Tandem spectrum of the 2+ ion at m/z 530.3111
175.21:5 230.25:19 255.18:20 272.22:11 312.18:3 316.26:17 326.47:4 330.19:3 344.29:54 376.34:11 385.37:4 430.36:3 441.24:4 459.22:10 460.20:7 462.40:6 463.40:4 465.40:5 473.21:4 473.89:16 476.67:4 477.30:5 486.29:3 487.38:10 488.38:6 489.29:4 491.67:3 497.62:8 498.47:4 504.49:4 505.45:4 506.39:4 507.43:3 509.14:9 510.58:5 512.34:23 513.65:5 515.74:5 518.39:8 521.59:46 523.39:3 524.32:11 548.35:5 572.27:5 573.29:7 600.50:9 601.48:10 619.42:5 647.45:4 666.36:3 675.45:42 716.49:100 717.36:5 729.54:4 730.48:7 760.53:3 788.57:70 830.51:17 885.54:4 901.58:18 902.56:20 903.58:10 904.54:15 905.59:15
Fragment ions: 175.21 = y1 +R; 272.22 = y2 +P; 385.37 = y3 +I; 548.35 = y4 +Y; 619.42 = y5 +A; 716.49 = y6 +P; 344.29 = b1 +[TMT6plex]-N; 441.24 = b2 +P; 512.34 = b3 +A; 675.45 = b4 +Y; 788.57 = b5 +I; 885.54 = b6 +P; 255.18 = y2-NH3; 316.26 = a1; 647.45 = a4; 760.53 = a5; 521.59 = p-H2O^2+; 717.36 = y6 M+1
Hits:
  [TMT6plex]-NPAYIPR (0.99)
Calculated monoisotopic mass: 1058.6076 Da | Mass error: +0.1 ppm | Bonds covered: 6 of 6 | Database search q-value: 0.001 | Protein match: Protein CASC3 (CASC3, O15234) | Residues: 178-184

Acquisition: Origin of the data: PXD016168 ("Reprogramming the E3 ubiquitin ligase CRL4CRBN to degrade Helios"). Taxonomy: Homo sapiens. Sample conditions: run type: fraction series; strain: Jurkat; material: cells; health: T-cell acute lymphoblastic leukemia cell line; time: 4 hours; tmt channels: vehicle (DMSO) x3, ALV1 1 µM, ALV2 1 µM; fraction: 19. Proteolysis: trypsin. Instrument: Orbitrap Fusion Lumos; fragmentation: CID. Low-resolution MS/MS; allow 0.5 m/z on fragment masses.